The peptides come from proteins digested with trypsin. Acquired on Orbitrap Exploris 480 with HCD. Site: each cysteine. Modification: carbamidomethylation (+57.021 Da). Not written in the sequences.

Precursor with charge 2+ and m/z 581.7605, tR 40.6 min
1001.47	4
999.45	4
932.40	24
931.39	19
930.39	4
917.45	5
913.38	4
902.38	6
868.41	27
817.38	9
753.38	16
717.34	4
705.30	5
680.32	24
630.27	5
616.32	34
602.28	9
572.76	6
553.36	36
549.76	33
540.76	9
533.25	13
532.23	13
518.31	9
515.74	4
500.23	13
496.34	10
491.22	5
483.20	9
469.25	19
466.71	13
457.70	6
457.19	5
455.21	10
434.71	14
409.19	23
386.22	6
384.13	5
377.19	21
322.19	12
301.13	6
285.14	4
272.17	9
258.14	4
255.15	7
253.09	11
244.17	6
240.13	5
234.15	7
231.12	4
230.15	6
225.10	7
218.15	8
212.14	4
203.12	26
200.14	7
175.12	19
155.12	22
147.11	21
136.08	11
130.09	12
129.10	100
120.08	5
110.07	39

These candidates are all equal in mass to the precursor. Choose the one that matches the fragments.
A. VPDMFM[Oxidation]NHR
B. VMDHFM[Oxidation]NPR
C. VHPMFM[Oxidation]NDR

B; VMDHFM[Oxidation]NPR.

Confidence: 0.99
Assigned peaks:
110.07  imm H
120.08  imm F
175.12  y1+
203.12  a2+
231.12  b2+
255.15  y2-NH3+
272.17  y2+
377.19  y6-CH4SO++
384.13  int MDH
386.22  y3+
409.19  y6++
434.71  y7-CH4SO++
455.21  a4+
457.70  y7-H2O++
466.71  y7++
469.25  y4-CH4SO+
483.20  b4+
500.23  y8-CH4SO++
532.23  y8++
533.25  y4+
549.76  prec-CH4SO++
572.76  prec-H2O++
602.28  a5+
616.32  y5-CH4SO+
630.27  b5+
680.32  y5+
753.38  y6-CH4SO+
817.38  y6+
868.41  y7-CH4SO+
932.40  y7+
999.45  y8-CH4SO+